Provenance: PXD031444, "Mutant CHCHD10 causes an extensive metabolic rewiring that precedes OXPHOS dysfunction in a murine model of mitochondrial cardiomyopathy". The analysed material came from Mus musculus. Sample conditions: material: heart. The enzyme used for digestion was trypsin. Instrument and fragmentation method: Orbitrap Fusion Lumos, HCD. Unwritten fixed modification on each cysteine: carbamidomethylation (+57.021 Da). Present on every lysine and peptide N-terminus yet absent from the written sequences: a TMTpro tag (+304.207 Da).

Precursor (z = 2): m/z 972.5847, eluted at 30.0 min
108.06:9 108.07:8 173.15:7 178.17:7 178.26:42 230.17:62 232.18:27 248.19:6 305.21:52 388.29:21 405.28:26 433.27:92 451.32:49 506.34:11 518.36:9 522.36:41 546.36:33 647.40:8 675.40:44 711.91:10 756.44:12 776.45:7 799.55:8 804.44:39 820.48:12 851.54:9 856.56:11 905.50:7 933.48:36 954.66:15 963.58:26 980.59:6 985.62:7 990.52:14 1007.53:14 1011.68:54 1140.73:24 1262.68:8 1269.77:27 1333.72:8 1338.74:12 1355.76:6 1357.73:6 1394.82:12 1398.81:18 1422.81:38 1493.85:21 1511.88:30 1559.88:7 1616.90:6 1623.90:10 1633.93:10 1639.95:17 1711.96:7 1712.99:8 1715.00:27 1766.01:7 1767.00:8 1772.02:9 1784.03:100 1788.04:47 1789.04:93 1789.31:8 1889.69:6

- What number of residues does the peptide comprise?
  A total of 9 residues.

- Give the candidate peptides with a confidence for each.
  QLEEEGKAK (99%)

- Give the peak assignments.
  305.21 is cleaved tag; 405.28 is a1; 433.27 is b1; 451.32 is y1; 506.34 is y4++; 518.36 is a2; 522.36 is y2; 546.36 is b2; 647.40 is a3; 675.40 is b3; 711.91 is b7++; 756.44 is y8++; 776.45 is a4; 804.44 is b4; 905.50 is a5; 933.48 is b5; 954.66 is y3; 963.58 is precursor-H2O++; 1011.68 is y4; 1140.73 is y5; 1269.77 is y6; 1394.82 is a7; 1398.81 is y7; 1422.81 is b7; 1493.85 is b8